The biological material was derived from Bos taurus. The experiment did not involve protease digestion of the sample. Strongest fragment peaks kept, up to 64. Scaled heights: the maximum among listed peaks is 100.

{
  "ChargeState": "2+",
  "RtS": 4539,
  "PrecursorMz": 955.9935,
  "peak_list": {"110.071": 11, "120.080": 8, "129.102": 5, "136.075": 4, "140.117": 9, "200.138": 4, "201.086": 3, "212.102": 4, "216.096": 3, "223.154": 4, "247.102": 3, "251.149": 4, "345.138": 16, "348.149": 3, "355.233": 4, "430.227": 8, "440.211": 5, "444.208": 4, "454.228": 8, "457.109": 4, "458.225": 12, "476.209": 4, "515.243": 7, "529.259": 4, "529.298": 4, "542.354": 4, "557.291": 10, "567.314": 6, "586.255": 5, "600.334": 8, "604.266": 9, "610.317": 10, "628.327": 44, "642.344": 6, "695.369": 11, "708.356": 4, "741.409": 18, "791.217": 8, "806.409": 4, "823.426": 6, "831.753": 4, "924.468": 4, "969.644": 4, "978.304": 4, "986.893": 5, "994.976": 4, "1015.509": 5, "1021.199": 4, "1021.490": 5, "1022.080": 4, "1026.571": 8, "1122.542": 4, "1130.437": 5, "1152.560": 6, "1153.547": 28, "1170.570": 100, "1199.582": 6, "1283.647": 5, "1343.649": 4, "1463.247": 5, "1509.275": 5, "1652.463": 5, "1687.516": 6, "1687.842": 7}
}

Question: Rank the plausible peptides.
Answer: SGEAIVAIPELNIQQTNN
Confidence: almost certain, 99%

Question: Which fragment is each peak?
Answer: 201.086: EA internal | 216.096: TN internal | 247.102: y2 | 345.138: b4 | 348.149: y3 | 355.233: AIVA internal | 430.227: a5 | 440.211: b5-H2O | 454.228: PELN internal | 458.225: b5 | 476.209: y4 | 529.298: a6 | 557.291: b6 | 567.314: PELNI internal | 586.255: y5-H2O | 600.334: a7 | 604.266: y5 | 610.317: b7-H2O | 628.327: b7 | 695.369: PELNIQ internal | 741.409: b8 | 1152.560: y10-H2O | 1153.547: y10-NH3 | 1170.570: y10 | 1283.647: y11

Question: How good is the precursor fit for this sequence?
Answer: Calculation gives m/z 955.9945, hence an error of -1.1 ppm.